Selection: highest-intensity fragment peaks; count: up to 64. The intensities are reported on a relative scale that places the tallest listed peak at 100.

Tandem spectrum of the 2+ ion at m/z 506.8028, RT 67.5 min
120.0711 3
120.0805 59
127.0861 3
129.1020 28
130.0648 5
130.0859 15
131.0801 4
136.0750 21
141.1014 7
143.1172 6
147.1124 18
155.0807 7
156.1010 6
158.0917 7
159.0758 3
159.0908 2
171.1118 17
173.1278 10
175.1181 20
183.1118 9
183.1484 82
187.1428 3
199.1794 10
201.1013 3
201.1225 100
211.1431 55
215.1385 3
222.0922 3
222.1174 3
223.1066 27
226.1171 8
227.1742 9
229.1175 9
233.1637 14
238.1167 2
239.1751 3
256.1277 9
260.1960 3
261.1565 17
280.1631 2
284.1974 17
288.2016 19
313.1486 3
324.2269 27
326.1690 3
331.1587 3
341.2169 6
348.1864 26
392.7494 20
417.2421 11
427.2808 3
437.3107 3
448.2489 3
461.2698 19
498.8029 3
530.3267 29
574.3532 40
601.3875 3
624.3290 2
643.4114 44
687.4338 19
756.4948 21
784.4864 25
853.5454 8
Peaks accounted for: 129.1020 (y1-H2O), 130.0859 (y1-NH3), 147.1124 (y1), 201.1225 (a2), 229.1175 (b2), 261.1565 (y2), 324.2269 (LPL internal), 326.1690 (b3), 331.1587 (y3-NH3), 348.1864 (y3), 392.7494 (y7++), 437.3107 (LPLL internal), 461.2698 (y4), 574.3532 (y5), 687.4338 (y6), 784.4864 (y7)
Proposed peptide: DLPLLLSNK
Estimated confidence: likely, 65%
Runners-up: DIPLILSNK (unlikely, 30%)
Observed mass: 1011.591 Da

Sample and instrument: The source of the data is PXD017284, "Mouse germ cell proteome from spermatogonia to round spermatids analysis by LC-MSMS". Sample: Mus musculus. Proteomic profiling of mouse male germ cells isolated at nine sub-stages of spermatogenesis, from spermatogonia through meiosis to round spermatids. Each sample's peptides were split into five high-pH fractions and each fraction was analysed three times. Enzyme used for proteolysis: trypsin. Acquired on Q Exactive HF with HCD.